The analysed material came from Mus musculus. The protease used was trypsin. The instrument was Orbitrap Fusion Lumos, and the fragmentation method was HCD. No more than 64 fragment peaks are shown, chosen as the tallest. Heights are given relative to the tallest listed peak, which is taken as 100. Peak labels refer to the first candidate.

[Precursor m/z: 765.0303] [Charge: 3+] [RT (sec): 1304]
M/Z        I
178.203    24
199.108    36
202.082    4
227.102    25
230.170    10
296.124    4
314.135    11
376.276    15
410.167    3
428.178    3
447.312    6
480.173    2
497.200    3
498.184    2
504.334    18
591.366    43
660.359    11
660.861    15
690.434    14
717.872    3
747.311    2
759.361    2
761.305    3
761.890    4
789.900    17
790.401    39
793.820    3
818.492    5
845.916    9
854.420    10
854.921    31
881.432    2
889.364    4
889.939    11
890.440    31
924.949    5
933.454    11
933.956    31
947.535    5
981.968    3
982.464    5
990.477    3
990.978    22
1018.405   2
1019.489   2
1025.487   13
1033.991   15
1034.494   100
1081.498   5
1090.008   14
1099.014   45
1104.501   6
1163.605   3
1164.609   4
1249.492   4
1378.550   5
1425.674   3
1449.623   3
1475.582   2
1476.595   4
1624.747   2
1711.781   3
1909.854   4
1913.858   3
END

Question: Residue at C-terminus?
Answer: Residue: lysine (K).

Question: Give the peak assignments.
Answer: 376.276 (y1), 447.312 (y2), 504.334 (y3), 591.366 (y4), 690.434 (y5), 818.492 (y6), 947.535 (y7), 1163.605 (y9), 660.359 (y10^2), 717.872 (y11^2), 789.900 (y13^2), 854.420 (y14^2), 889.939 (y15^2), 933.454 (y16^2), 990.477 (y17^2), 1033.991 (y18^2), 227.102 (b2), 314.135 (b3), 428.178 (b4), 1475.582 (b14), 881.432 (y15-NH3^2), 924.949 (y16-NH3^2), 981.968 (y17-NH3^2), 1025.487 (y18-NH3^2), 1090.008 (y19-NH3^2), 296.124 (b3-H2O), 410.167 (b4-H2O), 497.200 (b5-H2O), 498.184 (b5-NH3), 793.820 (b15-NH3^2), 199.108 (a2), 759.361 (p-NH3^3), 202.082 (int(SN)), 230.170 (whole tag), 660.861 (y10^2 isotope), 982.464 (y17-NH3^2 isotope), 1164.609 (y9 isotope), 1476.595 (b14 isotope)

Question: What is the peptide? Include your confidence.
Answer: PESNSAEGSDRSEEQVSGAK(tmt)
Match confidence: 0.99

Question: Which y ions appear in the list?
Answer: y1, y2, y3, y4, y5, y6, y7, y9, y10, y11, y13, y14, y15, y16, y17 and y18.